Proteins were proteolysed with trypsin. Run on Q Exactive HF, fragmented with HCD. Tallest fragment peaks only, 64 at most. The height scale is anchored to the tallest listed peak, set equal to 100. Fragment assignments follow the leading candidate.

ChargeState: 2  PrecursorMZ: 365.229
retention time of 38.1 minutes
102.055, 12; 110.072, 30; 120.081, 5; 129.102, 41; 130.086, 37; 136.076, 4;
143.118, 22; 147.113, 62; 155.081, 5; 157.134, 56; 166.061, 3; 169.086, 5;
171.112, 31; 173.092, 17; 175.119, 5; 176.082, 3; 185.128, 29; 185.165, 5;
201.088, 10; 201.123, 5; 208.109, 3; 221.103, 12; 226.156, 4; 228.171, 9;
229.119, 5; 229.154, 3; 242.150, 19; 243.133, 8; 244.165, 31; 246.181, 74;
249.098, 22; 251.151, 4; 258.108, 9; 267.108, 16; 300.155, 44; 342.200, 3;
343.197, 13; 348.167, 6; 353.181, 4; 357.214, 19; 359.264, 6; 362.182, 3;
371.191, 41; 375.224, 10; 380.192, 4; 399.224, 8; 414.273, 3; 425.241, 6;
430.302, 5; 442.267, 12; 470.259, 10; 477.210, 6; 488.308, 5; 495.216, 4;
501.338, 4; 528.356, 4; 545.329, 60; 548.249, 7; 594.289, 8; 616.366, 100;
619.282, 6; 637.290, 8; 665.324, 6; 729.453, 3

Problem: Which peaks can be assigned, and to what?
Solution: [(147.11, "y1 +K"), (246.18, "y2 +V"), (375.22, "y3 +E"), (488.31, "y4 +L"), (545.33, "y5 +G"), (616.37, "y6 +A"), (185.13, "b2 +IA"), (242.15, "b3 +G"), (129.10, "y1-H2O"), (130.09, "y1-NH3"), (228.17, "y2-H2O"), (229.15, "y2-NH3"), (357.21, "y3-H2O"), (157.13, "a2"), (729.45, "precursor"), (143.12, "internal GL-CO"), (171.11, "internal GL"), (201.12, "internal EV-CO"), (229.12, "internal EV"), (243.13, "internal LE"), (300.16, "internal GLE"), (342.20, "internal LEV"), (371.19, "internal AGLE"), (399.22, "internal GLEV"), (102.06, "Imm-E")]

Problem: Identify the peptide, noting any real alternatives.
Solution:
* IAGLEVK, probability 90%

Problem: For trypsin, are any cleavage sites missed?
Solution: None.